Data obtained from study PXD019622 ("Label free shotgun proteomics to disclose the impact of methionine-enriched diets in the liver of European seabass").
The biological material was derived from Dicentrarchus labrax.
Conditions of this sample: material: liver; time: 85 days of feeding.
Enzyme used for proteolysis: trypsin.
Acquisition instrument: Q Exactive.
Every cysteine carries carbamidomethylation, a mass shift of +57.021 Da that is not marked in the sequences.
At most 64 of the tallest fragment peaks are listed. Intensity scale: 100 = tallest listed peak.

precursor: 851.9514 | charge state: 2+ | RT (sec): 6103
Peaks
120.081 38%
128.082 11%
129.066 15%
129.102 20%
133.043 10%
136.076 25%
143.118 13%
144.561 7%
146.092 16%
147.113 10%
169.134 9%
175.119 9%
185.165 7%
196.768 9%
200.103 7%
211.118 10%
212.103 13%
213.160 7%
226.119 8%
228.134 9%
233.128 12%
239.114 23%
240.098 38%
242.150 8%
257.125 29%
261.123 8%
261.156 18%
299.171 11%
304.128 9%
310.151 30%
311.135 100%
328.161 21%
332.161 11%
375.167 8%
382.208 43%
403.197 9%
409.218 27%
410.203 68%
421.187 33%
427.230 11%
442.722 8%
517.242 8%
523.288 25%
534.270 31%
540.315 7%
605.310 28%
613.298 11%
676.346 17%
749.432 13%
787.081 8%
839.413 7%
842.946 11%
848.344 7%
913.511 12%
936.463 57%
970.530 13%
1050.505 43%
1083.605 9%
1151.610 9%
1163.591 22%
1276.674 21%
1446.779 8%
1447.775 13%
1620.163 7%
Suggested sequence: QQAVLLNPYAALCNK - high
Mods: only the fixed ones
Calculated monoisotopic mass: 1701.8872 Da
Share of listed intensity explained: 75%
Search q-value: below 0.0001
Source protein: Tetratricopeptide repeat protein 36 (ttc36, A0A8C4DHZ3)
Position in protein: 155-169
Taxon: Dicentrarchus labrax
Stretches of unproven order: none
Annotated peaks: 147.113 y1+ | 261.156 y2+ | 421.187 y3+ | 534.270 y4+ | 605.310 y5+ | 676.346 y6+ | 839.413 y7+ | 936.463 y8+ | 1050.505 y9+ | 1163.591 y10+ | 1276.674 y11+ | 1446.779 y13+ | 257.125 b2+ | 328.161 b3+ | 427.230 b4+ | 540.315 b5+ | 129.102 y1-H2O+ | 517.242 y4-NH3+ | 239.114 b2-H2O+ | 240.098 b2-NH3+ | 310.151 b3-H2O+ | 311.135 b3-NH3+ | 409.218 b4-H2O+ | 410.203 b4-NH3+ | 523.288 b5-NH3+ | 749.432 b7-H2O+ | 842.946 precursor-H2O++ | 185.165 int(VL-CO) | 200.103 int(QA) | 212.103 int(NP) | 213.160 int(VL) | 228.134 int(LN) | 233.128 int(PY-CO) | 261.123 int(PY) | 299.171 int(QAV) | 332.161 int(PYA) | 375.167 int(NPY) | 403.197 int(PYAA) | 133.043 imm(C(cam)) | 136.076 imm(Y) | 1447.775 y13+ iso1